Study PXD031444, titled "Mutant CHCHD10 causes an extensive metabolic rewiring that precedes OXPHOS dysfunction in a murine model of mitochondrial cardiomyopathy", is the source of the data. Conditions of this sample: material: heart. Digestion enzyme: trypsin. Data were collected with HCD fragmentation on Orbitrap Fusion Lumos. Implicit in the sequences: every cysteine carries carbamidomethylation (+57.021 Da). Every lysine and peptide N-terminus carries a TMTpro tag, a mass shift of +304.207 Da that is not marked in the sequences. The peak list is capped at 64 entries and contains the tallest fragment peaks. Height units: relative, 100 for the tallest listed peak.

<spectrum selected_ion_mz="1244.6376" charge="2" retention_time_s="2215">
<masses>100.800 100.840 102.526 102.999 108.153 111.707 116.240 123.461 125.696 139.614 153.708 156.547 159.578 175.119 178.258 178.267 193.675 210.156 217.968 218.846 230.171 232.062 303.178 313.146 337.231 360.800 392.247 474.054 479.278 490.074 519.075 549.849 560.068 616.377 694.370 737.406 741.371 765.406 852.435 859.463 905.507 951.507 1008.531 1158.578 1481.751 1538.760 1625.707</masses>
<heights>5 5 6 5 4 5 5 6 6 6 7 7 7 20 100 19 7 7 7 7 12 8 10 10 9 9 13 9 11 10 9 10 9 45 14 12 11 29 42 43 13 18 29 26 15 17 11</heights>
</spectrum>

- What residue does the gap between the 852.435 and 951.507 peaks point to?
  Observed difference: 99.072. Matching residue: valine (V). Residue mass: 99.068.

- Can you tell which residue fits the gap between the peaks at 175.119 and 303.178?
  Here the gap is 128.059, a match for glutamine (Q) with its residue mass of 128.059.

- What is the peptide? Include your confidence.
  SSGTGASVGPPQPSDQDTLVQR, 0.99

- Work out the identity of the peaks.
  y_1 = 175.119; y_2 = 303.178; b_1 = 392.247; b_2 = 479.278; y_5 = 616.377; b_5 = 694.370; b_6 = 765.406; b_7 = 852.435; y_7 = 859.463; b_8 = 951.507; b_9 = 1008.531; y_10 = 1158.578

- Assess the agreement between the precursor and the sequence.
  By calculation the m/z is 1244.6336, which means an error of +3.2 ppm.